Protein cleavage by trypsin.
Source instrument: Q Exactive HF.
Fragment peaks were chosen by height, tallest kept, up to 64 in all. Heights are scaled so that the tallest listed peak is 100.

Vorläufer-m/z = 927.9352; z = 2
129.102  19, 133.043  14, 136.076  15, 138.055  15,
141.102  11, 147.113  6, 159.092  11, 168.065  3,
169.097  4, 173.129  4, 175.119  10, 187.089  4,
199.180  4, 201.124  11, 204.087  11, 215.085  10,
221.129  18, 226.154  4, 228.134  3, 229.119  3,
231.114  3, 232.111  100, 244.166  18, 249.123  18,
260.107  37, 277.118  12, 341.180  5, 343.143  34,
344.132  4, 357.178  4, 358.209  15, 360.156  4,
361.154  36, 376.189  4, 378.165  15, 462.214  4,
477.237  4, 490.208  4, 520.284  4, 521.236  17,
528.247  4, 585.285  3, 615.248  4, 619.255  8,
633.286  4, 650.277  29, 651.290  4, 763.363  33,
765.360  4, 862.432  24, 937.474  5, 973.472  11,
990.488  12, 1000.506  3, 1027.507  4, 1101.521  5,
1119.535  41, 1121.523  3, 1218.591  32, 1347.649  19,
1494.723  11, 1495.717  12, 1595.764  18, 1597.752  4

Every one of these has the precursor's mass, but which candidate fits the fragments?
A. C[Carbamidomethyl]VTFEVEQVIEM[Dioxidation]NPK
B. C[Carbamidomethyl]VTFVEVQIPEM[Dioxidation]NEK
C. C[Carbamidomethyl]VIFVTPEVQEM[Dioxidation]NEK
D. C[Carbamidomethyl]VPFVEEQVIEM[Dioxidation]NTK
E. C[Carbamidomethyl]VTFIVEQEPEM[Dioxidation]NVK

Select A (C[Carbamidomethyl]VTFEVEQVIEM[Dioxidation]NPK). Counting the matched b and y ions gives 15 for A, 7 for B, 3 for C, 3 for D and 6 for E.

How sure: 90%
Peak labels: y(1) (147.113), y(2) (244.166), y(3) (358.209), y(4) (521.236), y(5) (650.277), y(6) (763.363), y(7) (862.432), y(8) (990.488), y(9) (1119.535), y(10) (1218.591), y(11) (1347.649), y(12) (1494.723), y(13) (1595.764), b(2) (260.107), b(3) (361.154), y(1)-H2O (129.102), y(2)-H2O (226.154), y(3)-NH3 (341.180), y(8)-NH3 (973.472), y(9)-H2O (1101.521), b(3)-H2O (343.143), b(4)-H2O (490.208), b(5)-H2O (619.255), a(1) (133.043), a(2) (232.111), internal-VT-CO (173.129), internal-VT (201.124), internal-TF-CO (221.129), internal-QV (228.134), internal-EV (229.119), internal-TF-H2O (231.114), internal-TF (249.123), internal-FE (277.118), internal-VEQ (357.178), internal-TFE-H2O (360.156), internal-FEV (376.189), internal-TFE (378.165), internal-VTFE (477.237), y(12) iso1 (1495.717)